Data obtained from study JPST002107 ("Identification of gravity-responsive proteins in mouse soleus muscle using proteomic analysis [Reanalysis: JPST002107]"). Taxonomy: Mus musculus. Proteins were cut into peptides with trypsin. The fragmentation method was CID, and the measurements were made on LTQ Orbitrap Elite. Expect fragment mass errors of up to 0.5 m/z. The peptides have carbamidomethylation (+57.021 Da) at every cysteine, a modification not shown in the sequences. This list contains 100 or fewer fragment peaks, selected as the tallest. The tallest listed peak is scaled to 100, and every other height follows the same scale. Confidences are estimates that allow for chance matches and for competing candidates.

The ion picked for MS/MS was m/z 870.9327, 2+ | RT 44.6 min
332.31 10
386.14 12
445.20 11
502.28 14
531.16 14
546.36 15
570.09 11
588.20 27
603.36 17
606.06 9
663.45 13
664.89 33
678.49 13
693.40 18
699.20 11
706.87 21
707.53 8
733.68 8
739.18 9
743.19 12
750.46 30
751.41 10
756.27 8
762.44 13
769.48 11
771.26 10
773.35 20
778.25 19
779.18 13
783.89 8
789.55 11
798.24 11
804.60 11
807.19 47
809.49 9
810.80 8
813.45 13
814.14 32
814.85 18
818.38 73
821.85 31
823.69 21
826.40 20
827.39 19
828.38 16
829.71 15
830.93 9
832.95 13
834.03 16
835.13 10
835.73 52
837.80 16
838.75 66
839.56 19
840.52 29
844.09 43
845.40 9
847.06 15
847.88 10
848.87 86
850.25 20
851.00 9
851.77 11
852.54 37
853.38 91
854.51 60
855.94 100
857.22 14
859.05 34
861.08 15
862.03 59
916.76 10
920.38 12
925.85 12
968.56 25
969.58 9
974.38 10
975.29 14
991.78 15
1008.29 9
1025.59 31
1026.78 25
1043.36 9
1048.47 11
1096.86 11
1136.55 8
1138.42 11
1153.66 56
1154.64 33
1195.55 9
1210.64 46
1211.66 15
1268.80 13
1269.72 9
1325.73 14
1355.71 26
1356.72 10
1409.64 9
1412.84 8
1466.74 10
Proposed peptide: unknown
Neutral mass: 1739.851 Da